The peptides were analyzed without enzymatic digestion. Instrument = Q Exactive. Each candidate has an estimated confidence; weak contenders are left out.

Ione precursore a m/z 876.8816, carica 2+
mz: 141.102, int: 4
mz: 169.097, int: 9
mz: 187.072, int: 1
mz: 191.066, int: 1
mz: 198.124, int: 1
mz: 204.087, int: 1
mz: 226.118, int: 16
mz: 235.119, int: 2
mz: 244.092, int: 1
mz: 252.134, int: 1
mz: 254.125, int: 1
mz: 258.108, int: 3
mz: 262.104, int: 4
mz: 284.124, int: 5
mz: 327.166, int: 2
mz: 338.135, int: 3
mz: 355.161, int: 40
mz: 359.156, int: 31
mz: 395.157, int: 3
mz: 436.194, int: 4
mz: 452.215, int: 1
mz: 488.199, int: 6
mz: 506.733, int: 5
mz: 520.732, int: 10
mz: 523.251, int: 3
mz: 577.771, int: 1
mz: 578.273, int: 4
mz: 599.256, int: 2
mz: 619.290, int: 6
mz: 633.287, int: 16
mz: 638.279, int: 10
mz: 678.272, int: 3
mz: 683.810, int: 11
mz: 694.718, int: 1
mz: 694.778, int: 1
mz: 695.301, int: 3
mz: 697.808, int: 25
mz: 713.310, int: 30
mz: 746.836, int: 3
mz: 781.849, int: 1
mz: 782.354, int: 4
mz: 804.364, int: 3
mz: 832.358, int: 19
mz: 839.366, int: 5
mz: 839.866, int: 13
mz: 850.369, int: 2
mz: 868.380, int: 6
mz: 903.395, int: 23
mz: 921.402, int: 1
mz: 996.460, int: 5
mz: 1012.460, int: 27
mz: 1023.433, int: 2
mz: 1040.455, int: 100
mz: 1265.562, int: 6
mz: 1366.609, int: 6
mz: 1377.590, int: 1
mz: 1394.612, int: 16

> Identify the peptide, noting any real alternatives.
{"(pyro)-QANRYSEAHPQEPADG": "99%"}

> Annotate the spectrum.
b9: 1040.455
PQE internal: 355.161
y4: 359.156
y7: 713.310
a9: 1012.460
b12(2+): 697.808
b8: 903.395
b7: 832.358
b11(2+): 633.287
PQ internal: 226.118
b12: 1394.612
PQEPAD internal: 638.279
b9(2+): 520.732
PA internal: 169.097
b11: 1265.562
a12: 1366.609
y5: 488.199
b15(2+): 839.366
PAD internal: 284.124
b4-NH3: 436.194
PA-CO internal: 141.102
y3: 262.104
a7: 804.364
PQEPA internal: 523.251
y7-H2O: 695.301
QE internal: 258.108
b5-NH3: 599.256
b9-NH3: 1023.433
HP internal: 235.119
y8: 850.369
b12-NH3: 1377.590
b14(2+): 781.849
AD internal: 187.072
PQEP internal: 452.215
PQ-CO internal: 198.124
y9: 921.402
y2: 191.066
y3-H2O: 244.092

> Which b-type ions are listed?
b7, b8, b9, b11, b12, b14 and b15.

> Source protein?
Sulfhydryl oxidase 1 (Qsox1, Q8BND5, Mus musculus), residues 420 to 435.

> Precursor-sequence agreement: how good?
m/z calculated: 876.8822. Resulting error: -0.7 ppm.